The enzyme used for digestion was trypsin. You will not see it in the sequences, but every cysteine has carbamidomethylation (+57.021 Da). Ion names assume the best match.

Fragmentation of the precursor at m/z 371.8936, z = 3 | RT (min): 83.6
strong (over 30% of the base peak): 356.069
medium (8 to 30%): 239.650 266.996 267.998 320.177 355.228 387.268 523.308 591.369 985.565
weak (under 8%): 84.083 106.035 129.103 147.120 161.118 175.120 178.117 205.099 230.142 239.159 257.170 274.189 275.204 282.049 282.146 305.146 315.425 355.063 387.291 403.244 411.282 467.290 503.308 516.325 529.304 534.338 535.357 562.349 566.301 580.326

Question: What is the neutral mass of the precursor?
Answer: That works out to 1112.659 Da: (m/z − 1.00728) × 3.

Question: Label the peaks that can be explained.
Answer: 84.08 (imm(K-17)), 175.12 (y1), 257.17 (y2-17), 274.19 (y2), 282.15 (b5-17^2), 387.27 (y3), 516.33 (y4-18), 523.31 (b4), 534.34 (y4), 580.33 (b5), 591.37 (y5), 985.57 (y8)

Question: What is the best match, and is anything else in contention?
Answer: KRTHGFLVR, 0.99

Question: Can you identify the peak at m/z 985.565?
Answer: Peak m/z 985.565 -> y8: the last 8 residues (RTHGFLVR), charge 1+.

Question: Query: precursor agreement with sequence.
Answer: Compared with the calculated m/z (371.8928), the error amounts to +2.0 ppm.

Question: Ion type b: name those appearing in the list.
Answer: b4 and b5.